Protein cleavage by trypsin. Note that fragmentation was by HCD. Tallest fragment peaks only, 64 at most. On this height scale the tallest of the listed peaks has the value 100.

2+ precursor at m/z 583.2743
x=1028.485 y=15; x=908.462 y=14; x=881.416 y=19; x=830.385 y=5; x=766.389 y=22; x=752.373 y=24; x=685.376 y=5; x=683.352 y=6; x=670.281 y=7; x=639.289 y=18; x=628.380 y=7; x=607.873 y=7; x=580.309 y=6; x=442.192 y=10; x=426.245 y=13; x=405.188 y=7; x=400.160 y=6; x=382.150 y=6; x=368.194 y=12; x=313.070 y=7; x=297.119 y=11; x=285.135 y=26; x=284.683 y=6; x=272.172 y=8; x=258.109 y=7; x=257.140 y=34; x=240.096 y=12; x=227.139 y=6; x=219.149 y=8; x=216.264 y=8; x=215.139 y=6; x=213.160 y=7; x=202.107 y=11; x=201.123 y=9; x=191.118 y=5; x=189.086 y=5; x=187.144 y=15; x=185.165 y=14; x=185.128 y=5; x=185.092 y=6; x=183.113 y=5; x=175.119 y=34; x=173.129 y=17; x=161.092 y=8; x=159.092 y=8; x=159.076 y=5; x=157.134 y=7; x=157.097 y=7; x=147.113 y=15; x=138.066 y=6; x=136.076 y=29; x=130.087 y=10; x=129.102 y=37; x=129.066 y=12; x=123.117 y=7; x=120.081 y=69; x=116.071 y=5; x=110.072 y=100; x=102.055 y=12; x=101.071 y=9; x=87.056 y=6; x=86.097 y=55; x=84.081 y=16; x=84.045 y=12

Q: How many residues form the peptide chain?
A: 8 residues long.

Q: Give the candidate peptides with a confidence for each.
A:
- HFDWLYER	high, 99%

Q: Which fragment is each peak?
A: 84.045 -> imm E-H2O; 86.097 -> imm L/I; 102.055 -> imm E; 110.072 -> imm H; 120.081 -> imm F; 136.076 -> imm Y; 159.092 -> imm W; 175.119 -> y1; 257.140 -> a2; 285.135 -> b2; 382.150 -> b3-H2O; 400.160 -> b3; 580.309 -> y4; 766.389 -> y5; 881.416 -> y6; 1028.485 -> y7

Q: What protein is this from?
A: Sorting nexin-9 (Snx9, Q91VH2), residues 289 to 296.

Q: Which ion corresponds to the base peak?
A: The annotation at m/z 110.072 is imm H, which stands for the immonium ion of histidine.

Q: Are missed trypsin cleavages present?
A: None present.